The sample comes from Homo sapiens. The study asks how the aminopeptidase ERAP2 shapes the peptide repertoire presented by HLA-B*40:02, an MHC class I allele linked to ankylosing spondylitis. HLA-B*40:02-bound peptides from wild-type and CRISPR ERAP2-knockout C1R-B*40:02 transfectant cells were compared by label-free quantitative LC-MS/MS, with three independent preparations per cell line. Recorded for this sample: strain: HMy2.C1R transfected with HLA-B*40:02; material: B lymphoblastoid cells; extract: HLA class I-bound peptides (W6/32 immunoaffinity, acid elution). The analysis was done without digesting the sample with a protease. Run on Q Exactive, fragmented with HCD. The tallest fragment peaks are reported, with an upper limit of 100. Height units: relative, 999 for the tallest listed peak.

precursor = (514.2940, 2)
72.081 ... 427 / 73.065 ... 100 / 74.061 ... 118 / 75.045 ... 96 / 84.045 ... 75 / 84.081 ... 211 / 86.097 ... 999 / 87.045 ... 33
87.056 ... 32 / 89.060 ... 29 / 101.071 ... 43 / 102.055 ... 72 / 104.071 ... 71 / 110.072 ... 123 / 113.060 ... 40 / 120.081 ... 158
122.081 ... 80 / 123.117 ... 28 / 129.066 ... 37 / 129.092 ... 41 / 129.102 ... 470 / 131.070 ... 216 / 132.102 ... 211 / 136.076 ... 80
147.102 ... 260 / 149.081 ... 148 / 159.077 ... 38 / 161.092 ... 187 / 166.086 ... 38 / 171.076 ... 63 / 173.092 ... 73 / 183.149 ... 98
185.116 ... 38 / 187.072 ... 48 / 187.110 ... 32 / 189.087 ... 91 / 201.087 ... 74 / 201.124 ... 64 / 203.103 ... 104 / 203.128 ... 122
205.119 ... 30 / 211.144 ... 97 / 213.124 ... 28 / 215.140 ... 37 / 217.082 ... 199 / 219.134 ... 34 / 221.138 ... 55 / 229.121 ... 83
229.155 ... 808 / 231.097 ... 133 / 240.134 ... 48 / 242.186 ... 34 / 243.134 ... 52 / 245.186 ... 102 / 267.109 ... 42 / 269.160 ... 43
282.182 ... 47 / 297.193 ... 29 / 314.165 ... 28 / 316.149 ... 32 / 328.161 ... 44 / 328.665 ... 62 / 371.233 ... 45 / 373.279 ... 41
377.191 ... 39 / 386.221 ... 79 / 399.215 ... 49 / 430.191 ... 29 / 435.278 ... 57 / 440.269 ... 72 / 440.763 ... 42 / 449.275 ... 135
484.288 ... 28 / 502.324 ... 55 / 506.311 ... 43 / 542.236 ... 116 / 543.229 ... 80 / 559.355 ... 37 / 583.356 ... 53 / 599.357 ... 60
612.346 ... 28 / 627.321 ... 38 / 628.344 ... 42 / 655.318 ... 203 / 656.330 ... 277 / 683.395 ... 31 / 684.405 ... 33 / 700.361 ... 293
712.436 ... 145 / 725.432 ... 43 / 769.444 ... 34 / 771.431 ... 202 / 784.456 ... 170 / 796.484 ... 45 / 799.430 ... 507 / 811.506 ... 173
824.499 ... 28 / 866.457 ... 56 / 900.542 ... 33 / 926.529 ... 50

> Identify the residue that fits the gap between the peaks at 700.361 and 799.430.
Subtraction gives 99.069, which matches the residue mass of valine (V) (99.068).

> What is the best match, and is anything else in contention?
TDVIRDVPL
Confidence in the match: high

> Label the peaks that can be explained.
132.102: y1, 229.155: y2, 599.357: y5, 712.436: y6, 811.506: y7, 926.529: y8, 217.082: b2, 316.149: b3, 700.361: b6, 799.430: b7, 211.144: y2-H2O, 74.061: a1, 189.087: a2, 771.431: a7, 484.288: internal DVIR, 72.081: immonium V, 86.097: immonium L/I

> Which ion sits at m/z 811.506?
m/z 811.506 is due to y7, that is, the last 7 residues (VIRDVPL), charge 1+.

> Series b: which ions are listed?
b2, b3, b6 and b7.